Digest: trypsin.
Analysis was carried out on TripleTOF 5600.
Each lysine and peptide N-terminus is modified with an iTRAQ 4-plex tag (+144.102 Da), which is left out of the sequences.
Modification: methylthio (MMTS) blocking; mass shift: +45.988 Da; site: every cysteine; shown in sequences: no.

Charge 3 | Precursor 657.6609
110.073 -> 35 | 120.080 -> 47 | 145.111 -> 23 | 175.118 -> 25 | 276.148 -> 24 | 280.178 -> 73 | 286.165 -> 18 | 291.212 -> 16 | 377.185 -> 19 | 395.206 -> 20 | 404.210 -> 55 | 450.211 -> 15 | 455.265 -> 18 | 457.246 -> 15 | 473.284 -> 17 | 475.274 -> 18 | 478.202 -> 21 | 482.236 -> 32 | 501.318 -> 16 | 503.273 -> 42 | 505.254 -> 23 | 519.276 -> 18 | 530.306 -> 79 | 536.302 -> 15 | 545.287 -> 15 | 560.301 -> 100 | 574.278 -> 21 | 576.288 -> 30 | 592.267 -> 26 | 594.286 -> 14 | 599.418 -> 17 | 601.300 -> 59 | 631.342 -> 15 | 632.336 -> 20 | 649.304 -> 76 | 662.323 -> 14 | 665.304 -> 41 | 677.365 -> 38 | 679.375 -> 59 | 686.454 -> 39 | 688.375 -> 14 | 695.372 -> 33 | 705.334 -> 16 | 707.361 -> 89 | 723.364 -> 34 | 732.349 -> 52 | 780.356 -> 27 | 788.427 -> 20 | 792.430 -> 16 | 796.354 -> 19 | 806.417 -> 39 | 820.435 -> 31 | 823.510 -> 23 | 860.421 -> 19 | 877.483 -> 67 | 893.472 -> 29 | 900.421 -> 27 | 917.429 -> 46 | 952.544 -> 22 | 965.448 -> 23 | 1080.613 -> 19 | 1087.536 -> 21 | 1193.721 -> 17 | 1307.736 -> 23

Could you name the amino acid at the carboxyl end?
R, that is, arginine.

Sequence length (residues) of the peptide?
Residue count: 18.

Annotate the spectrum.
175.118: y_1+; 505.254: y_5+; 649.304: y_7+; 276.148: b_1+; 404.210: b_2+; 503.273: b_3+; 560.301: b_4+; 707.361: b_5+; 820.435: b_6+; 574.278: y_6-H2O+; 475.274: a_3+; 120.080: imm F

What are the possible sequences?
1. MQVGFIGLGQM(+15.99)GSGMAAR - 90%
2. MQVGFIGLGQMGSGM(+15.99)AAR - 10%